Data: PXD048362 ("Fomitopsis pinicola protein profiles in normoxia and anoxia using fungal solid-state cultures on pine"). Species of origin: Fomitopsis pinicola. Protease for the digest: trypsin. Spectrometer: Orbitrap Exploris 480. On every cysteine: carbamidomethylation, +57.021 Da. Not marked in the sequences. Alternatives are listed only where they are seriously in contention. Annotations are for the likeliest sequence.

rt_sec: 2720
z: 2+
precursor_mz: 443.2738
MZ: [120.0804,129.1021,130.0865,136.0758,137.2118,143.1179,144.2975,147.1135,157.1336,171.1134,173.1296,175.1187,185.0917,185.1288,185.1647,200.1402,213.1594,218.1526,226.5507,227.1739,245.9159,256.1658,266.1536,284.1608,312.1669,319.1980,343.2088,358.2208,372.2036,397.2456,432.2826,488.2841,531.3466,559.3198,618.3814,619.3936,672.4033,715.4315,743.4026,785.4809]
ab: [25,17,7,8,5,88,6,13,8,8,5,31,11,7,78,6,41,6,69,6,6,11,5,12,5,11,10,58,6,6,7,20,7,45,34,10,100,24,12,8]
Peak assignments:
147.1135 y1
218.1526 y2
319.1980 y3
432.2826 y4
531.3466 y5
618.3814 y6
715.4315 y7
358.2208 y7^2+
171.1134 b2
129.1021 y1-H2O
130.0865 y1-NH3
200.1402 y2-H2O
143.1179 a2
284.1608 int. PSV
397.2456 int. LPSV
Candidate: GLPSVLTAK
ID confidence: 0.99
Other possibilities: n/a
Modifications: none
Elemental formula: C40H72N10O12
Theoretical neutral mass: 884.5331 Da
Mass error: -0.1 ppm
Intensity explained: 36%
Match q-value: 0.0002
Measured neutral mass: 884.533 Da